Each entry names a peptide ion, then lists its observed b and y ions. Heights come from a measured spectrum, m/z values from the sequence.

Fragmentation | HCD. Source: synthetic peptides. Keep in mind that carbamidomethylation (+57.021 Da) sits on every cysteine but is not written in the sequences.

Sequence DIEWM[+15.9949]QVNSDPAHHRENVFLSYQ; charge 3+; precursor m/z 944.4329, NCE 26
```text
    147.076; 100 <y1>
    229.118; 42 <b2>
    310.140; 32 <y2>
    358.161; 45 <b3>
    397.172; 9 <y3>
    510.256; 6 <y4>
    544.240; 18 <b4>
    657.324; 6 <y5>
    691.276; 12 <b5>
    715.352; 8 <y11++>
    799.397; 35 <y13++>
    900.427; 12 <y15++>
    918.403; 9 <b7>
    957.448; 49 <y16++>
    999.478; 12 <y8>
    1006.982; 22 <y17++>
    1071.012; 27 <y18++>
    1087.987; 9 <b18++>
    1144.529; 53 <y19++>
    1155.579; 6 <y9>
    1161.521; 15 <b19++>
    1218.063; 17 <b20++>
    1237.569; 19 <y20++>
    1261.579; 13 <b21++>
    1302.090; 19 <y21++>
```

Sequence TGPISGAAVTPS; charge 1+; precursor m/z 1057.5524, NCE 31
```text
    203.103; 33 <y2>
    256.129; 35 <b3>
    304.150; 19 <y3>
    369.213; 34 <b4>
    456.245; 30 <b5>
    513.267; 12 <b6>
    584.304; 71 <b7>
    655.341; 100 <b8>
    754.409; 91 <b9>
    855.457; 39 <b10>
```

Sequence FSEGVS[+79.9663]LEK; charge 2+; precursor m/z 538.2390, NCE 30
```text
    147.113; 100 <y1>
    235.108; 70 <b2>
    276.155; 20 <y2>
    556.238; 17 <y4>
    712.328; 39 <y6>
    841.370; 26 <y7>
    928.402; 53 <y8>
```